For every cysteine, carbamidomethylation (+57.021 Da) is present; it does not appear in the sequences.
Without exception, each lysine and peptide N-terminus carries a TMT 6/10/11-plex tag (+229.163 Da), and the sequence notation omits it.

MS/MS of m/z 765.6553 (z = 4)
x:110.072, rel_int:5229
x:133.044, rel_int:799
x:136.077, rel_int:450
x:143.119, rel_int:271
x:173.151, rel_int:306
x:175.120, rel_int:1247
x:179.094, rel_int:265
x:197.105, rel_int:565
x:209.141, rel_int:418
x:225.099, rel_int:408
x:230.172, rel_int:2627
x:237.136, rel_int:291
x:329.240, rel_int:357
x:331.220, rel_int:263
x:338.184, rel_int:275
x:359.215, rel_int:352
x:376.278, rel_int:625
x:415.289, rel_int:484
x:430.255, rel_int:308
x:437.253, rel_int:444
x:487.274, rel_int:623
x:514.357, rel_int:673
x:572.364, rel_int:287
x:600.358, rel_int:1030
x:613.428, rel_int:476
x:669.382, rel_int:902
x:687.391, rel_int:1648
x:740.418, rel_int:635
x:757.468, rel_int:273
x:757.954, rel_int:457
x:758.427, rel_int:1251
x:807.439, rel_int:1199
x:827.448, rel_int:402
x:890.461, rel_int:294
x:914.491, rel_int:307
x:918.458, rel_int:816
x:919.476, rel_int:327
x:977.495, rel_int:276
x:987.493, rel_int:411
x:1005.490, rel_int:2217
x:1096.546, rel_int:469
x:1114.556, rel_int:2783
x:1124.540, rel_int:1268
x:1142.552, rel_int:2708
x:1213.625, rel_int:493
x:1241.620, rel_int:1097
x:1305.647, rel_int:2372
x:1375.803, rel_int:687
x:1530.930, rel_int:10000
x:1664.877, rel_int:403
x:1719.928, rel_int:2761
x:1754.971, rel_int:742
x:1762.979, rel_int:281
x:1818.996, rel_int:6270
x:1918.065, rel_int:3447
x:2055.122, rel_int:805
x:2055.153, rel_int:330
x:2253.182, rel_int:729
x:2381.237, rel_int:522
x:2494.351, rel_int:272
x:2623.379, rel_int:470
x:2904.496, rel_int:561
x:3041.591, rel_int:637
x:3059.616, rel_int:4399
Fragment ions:
175.12: y1
338.18: y2
437.25: y3
807.44: y6
1305.65: y11
1719.93: y13
1819.00: y14
1918.07: y15
2055.12: y16
359.22: b1
430.26: b2
487.27: b3
600.36: b4
687.39: b5
758.43: b6
918.46: b7
1005.49: b8
1142.55: b9
1241.62: b10
1754.97: b13
2253.18: b18
2381.24: b19
2623.38: b21
669.38: b5-H2O
740.42: b6-H2O
1124.54: b9-H2O
331.22: a1
572.36: a4
890.46: a7
977.50: a8
1114.56: a9
1213.63: a10
3059.62: prec
197.11: SH-CO internal
209.14: HV-CO internal
225.10: SH internal
237.14: HV internal
415.29: GK internal
514.36: VGK internal
613.43: VVGK internal
110.07: immonium H
133.04: immonium C(cam)
136.08: immonium Y
230.17: intact tag
Peptide: EAGLSACSHVVGKPNATDQIEVYR
P(correct): 99%
Also possible: none
Theoretical neutral mass: 3058.5912 Da | Precursor mass error: +0.3 ppm | Matched intensity: 76% | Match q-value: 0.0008 | Protein match: Phosphoribosylformylglycinamidine synthase (purL, Q0KBH8) | Species: Cupriavidus necator | Neutral mass: 3058.592 Da | Residues whose order the peaks leave open: G12-K13, P14-D18, I20-E21

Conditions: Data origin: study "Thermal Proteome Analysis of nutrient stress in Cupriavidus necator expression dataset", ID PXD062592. Organism of origin: Cupriavidus necator H16. Experimental condition: strain: H16; material: cells. The digestion used trypsin. Recorded on Q Exactive. Note that fragments of known charge are reported as if singly charged.